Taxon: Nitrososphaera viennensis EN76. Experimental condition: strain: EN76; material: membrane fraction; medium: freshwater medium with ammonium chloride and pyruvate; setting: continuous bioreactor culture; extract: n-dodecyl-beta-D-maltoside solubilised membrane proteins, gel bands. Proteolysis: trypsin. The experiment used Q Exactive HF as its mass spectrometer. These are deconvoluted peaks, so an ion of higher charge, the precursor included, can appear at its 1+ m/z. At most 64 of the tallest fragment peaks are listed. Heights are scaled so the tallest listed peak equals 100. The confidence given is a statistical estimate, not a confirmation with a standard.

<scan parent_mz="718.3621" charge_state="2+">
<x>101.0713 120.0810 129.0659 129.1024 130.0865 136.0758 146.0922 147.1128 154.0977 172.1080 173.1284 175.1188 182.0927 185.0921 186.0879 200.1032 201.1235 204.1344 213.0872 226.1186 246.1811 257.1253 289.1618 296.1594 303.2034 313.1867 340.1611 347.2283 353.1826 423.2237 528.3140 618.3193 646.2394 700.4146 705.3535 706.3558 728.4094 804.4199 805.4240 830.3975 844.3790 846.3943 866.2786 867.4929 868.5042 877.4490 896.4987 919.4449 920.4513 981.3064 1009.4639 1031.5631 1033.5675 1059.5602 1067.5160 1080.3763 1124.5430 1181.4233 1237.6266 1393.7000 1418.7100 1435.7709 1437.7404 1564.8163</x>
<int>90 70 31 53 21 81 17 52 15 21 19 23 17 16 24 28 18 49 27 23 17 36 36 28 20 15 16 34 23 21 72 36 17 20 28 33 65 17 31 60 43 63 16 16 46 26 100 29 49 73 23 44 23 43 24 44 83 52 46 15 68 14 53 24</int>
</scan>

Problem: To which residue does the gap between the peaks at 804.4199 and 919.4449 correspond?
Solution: The gap amounts to 115.0250; the matching residue is aspartate (D) at residue mass 115.0269.

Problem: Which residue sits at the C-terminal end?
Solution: It is arginine (R).

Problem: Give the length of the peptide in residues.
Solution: 13 residues.

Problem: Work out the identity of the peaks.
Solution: 101.07: a1; 120.08: F immonium; 172.11: a2; 175.12: y1; 182.09: b2-H2O; 200.10: b2; 296.16: b3-NH3; 313.19: b3; 353.18: y6++; 618.32: y5; 705.35: y6; 804.42: y7; 919.44: y8

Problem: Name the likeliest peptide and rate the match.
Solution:
* QALGFDVSSEQVR (very strong)

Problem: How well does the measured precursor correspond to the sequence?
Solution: From the calculated m/z, 718.3624, an error of -0.5 ppm follows.